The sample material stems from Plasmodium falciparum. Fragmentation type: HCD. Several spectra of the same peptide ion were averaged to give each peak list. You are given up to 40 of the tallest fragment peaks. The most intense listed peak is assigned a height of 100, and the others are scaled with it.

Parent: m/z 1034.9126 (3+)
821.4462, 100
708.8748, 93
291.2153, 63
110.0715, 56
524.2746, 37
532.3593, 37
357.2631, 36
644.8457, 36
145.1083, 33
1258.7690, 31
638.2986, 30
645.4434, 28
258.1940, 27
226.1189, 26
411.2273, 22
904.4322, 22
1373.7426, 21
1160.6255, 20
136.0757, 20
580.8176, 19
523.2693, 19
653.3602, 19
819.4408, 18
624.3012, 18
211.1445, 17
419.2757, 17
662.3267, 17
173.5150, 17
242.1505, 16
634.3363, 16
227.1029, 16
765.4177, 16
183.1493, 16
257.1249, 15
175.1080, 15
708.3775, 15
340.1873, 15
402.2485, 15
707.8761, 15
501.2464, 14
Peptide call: (+144.10)-K(+144.10)SMADPEIQQIISDPQFQIILQK(+144.10)
Chance of being right: 99%
Close rivals: none in contention
Calculated monoisotopic mass: 3101.7160 Da; Matched intensity: 62%; Protein match: Hsp70-Hsp90 organising protein (HOP, Q8ILC1); Location: 509-531; Order not shown by the fragments: K1-D5, P6-E7, I12-D14, P15-I19
Peak identities: [(291.2153, "y1"), (419.2757, "y2"), (532.3593, "y3"), (645.4434, "y4"), (1258.7690, "y9"), (821.4462, "b5"), (411.2273, "b5++"), (524.2746, "b7++"), (1160.6255, "b8"), (580.8176, "b8++"), (644.8457, "b9++"), (708.8748, "b10++"), (765.4177, "b11++"), (402.2485, "y2-NH3"), (226.1189, "int. PQ"), (227.1029, "int. PE"), (242.1505, "int. IQ"), (257.1249, "int. QQ"), (340.1873, "int. PEI"), (501.2464, "int. PQFQ"), (145.1083, "intact tag")]